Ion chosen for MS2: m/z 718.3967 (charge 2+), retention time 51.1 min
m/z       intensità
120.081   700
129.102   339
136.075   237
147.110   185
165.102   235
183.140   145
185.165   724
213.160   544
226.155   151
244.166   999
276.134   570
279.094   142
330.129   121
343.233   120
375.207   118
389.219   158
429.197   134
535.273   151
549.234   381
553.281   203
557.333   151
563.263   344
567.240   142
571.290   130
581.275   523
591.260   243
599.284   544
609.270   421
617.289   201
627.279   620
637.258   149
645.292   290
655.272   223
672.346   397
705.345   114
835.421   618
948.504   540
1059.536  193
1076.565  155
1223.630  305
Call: IVFQLYN[+0.9840]DVVPK (near certain)
Modifications: deamidation on N7; Formula: C69H106N14O19; Theoretical neutral mass: 1434.7759 Da; Error: +2.1 ppm; Explained intensity: 53%
Peak assignments:
* 244.166 = y2
* 343.233 = y3
* 557.333 = y5
* 835.421 = y7
* 948.504 = y8
* 1076.565 = y9
* 1223.630 = y10
* 213.160 = b2
* 129.102 = y1-H2O
* 226.155 = y2-H2O
* 1059.536 = y9-NH3
* 185.165 = a2
* 276.134 = FQ internal
* 330.129 = N[+0.9840]DV internal
* 389.219 = FQL internal
* 429.197 = N[+0.9840]DVV internal
* 120.081 = immonium F
* 136.075 = immonium Y

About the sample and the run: Proteins were subjected to digestion with trypsin.